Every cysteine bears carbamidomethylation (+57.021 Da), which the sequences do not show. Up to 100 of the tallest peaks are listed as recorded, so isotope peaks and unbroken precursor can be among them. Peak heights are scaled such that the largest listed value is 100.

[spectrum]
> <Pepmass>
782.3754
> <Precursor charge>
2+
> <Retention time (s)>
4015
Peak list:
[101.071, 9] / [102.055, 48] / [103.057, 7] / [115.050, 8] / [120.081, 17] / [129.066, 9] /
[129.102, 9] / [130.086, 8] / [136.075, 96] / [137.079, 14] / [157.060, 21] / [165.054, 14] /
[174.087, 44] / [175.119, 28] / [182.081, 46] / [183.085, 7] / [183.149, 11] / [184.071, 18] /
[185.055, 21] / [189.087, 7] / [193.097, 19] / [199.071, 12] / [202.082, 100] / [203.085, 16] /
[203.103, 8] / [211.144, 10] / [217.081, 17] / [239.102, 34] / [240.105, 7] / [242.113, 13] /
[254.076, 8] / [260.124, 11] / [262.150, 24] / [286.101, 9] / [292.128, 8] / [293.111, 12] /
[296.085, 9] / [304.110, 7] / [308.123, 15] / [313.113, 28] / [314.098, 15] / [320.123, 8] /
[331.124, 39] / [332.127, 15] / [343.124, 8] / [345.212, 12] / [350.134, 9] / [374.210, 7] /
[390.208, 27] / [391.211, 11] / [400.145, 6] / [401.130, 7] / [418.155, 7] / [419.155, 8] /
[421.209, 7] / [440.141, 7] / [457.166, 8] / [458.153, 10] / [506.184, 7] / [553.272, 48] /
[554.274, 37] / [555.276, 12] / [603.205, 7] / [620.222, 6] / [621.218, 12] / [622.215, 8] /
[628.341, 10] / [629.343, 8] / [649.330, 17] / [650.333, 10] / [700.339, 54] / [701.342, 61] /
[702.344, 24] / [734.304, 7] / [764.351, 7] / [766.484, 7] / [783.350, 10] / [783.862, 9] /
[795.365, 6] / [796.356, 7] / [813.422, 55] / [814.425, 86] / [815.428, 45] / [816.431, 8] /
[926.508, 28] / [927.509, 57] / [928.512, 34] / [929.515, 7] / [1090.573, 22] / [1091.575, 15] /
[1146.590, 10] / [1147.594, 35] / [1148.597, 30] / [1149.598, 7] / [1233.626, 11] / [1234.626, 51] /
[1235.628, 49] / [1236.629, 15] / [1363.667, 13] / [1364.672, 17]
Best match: NSESGYILFYQSR
Assignment confidence: near certain, 99%
Mods: none
Formula: C70H102N18O23
Precursor mass error: -0.2 ppm
Bonds covered: 10 of 12
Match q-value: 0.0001
Observed mass: 1562.736 Da
Ion assignments: {"101.071": "immonium Q", "102.055": "immonium E", "103.057": "immonium E iso1", "120.081": "immonium F", "136.075": "immonium Y", "137.079": "immonium Y iso1", "174.087": "a2", "175.119": "y1", "184.071": "b2-H2O", "185.055": "b2-NH3", "189.087": "internal SE-CO", "199.071": "internal SE-H2O", "202.082": "b2", "203.085": "b2 iso1", "217.081": "internal SE", "262.150": "y2", "286.101": "internal SES-H2O", "292.128": "internal YQ", "304.110": "internal SES", "308.123": "internal SGY", "313.113": "b3-H2O", "314.098": "b3-NH3", "331.124": "b3", "332.127": "b3 iso1", "390.208": "y3", "391.211": "y3 iso1", "400.145": "b4-H2O", "401.130": "b4-NH3", "418.155": "b4", "421.209": "internal SGYI", "457.166": "b5-H2O", "458.153": "b5-NH3", "553.272": "y4", "621.218": "b6-NH3", "700.339": "y5", "813.422": "y6", "926.508": "y7", "1146.590": "y9", "1233.626": "y10"}

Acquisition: Sample species: Homo sapiens. Sample conditions: material: cells; treatment: bait: FLAG-S-USP46; extract: tandem affinity purification (anti-FLAG then S-protein). The peptides come from proteins digested with trypsin. Spectra from Q Exactive, fragmentation method HCD.